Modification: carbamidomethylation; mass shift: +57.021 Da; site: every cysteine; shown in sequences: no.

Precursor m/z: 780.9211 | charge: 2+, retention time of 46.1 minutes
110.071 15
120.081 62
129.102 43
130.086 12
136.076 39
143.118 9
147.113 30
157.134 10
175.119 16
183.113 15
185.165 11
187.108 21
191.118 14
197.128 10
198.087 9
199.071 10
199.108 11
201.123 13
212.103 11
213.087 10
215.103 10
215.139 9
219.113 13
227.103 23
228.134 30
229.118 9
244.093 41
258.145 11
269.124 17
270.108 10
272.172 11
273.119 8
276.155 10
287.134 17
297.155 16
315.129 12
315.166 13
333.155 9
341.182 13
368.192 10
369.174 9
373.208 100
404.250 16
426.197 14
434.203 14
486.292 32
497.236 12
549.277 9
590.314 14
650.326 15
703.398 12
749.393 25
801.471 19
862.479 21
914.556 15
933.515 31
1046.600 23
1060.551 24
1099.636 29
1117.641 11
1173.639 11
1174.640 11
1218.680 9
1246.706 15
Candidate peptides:
#1 ADGAFGQITTILPEK - very strong
Modified residues: none
Matched intensity: 40%
Source protein: Beta-lactamase (RIL182_02965, C7GA96)
Protein positions: 262-276
Observed mass: 1559.828 Da
Fragment matches:
ion	m/z
y1	147.113
y2	276.155
y3	373.208
y4	486.292
y7	801.471
y8	914.556
y10	1099.636
y11	1246.706
b3	244.093
b4	315.129
y1-H2O	129.102
y1-NH3	130.086
y2-H2O	258.145
a4	287.134
int FGQ	333.155
immonium F	120.081
Another precursor seems to contribute: LNSAIDELLADGTVK, charge 2, m/z 779.92; its peaks: b2 228.134, b3 315.166, y4 404.250, y6 590.314, y7 703.398, y10 1060.551, y11 1173.639

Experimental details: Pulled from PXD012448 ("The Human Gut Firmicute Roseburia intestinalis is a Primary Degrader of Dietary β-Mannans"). Species sampled: Roseburia intestinalis L1-82. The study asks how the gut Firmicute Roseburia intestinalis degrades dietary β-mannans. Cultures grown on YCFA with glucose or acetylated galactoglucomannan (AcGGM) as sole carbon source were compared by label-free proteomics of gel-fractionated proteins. Mid-exponential cultures; bead-beating lysis, TCA precipitation, SDS-PAGE cut into five slices, in-gel tryptic digestion, C18 ZipTip desalting; nanoLC-MS/MS on Q Exactive; MaxQuant label-free quantification. Experimental condition: strain: L1-82; genome: PRJNA30005; medium: YCFA with 0.5% glucose; time: mid-exponential phase. Protease used: trypsin. Instrument: Q Exactive (fragmentation by HCD).